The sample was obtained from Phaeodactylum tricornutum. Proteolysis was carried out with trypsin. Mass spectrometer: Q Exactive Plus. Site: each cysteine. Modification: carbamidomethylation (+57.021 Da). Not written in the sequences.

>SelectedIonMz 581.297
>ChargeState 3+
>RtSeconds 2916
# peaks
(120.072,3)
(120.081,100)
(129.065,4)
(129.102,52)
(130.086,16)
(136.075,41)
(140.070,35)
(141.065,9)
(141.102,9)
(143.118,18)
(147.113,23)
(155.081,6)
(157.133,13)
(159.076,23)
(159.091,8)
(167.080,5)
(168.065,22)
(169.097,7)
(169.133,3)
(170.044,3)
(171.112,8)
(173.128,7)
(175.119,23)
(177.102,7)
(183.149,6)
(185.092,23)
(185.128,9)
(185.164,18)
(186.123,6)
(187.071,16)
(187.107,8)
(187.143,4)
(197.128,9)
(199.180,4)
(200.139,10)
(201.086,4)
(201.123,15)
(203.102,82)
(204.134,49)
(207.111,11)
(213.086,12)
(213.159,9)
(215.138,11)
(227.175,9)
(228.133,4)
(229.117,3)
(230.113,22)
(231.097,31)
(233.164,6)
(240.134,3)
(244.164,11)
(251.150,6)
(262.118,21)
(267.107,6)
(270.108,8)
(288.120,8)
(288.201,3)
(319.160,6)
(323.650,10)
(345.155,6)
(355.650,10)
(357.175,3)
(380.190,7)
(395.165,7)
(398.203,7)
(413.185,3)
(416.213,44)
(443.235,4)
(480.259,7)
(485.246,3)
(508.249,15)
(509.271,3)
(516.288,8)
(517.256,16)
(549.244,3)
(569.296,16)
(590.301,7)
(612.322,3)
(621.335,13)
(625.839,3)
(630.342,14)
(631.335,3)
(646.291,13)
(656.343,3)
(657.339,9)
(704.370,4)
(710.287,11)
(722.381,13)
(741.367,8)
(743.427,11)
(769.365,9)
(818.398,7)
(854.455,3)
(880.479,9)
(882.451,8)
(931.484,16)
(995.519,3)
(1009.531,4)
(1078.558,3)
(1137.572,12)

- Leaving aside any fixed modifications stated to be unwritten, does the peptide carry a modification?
  None to report.

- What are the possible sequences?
  1. TEGGFLGAEHILTPDGK (confidence 99%)

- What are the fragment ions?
  120.081: immonium F, 129.102: y1-H2O, 130.086: y1-NH3, 147.113: y1, 186.123: y2-H2O, 187.107: y2-NH3, 203.102: a2, 204.134: y2, 213.086: b2-H2O, 231.097: b2, 262.118: int(GGF), 270.108: b3-H2O, 288.120: b3, 319.160: y3, 380.190: int(EHI), 395.165: int(GAEH), 398.203: y4-H2O, 416.213: y4, 517.256: y5, 569.296: y11++, 625.839: y12++, 630.342: y6, 743.427: y7, 880.479: y8, 1009.531: y9

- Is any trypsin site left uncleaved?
  No.

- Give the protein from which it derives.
  Aminomethyltransferase (GDCT, B7S451), residues 312 to 328.

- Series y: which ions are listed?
  y1, y2, y3, y4, y5, y6, y7, y8, y9, y11 and y12.